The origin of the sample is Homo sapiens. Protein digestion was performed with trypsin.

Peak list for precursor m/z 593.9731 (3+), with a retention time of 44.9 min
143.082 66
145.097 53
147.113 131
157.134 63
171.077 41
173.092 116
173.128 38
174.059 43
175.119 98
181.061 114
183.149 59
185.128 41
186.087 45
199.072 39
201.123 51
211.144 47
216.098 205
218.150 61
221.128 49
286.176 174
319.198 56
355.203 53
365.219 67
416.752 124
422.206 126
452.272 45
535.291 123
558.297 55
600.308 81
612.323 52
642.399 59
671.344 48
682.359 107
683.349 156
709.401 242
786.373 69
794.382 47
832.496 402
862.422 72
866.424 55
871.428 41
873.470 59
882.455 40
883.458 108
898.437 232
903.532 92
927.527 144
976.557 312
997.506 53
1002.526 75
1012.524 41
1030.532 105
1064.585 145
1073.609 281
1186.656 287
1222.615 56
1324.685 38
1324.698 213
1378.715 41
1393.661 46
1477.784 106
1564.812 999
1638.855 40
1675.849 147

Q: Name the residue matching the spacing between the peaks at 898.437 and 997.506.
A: The interval measures 99.069 and matches valine (V), residue mass 99.068.

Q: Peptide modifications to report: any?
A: No, there is none to report.

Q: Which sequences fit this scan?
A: {"SQSVRPGADVTFICTAK": 0.99}

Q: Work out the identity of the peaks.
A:
* 1564.812 = y15
* 898.437 = b9
* 216.098 = b2
* 1675.849 = y16-NH3
* 147.113 = y1
* 422.206 = y4
* 535.291 = y5
* 682.359 = y6
* 1477.784 = y14
* 218.150 = y2
* 319.198 = y3
* 1222.615 = y12
* 558.297 = b5
* 997.506 = b10
* 201.123 = y2-NH3
* 671.344 = b13-NH3++
* 1378.715 = y13
* 199.072 = b2-NH3

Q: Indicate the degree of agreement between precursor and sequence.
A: Calculated m/z 593.9734 implies an error of -0.6 ppm.

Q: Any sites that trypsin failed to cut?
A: None.

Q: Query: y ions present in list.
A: y1, y2, y3, y4, y5, y6, y12, y13, y14 and y15.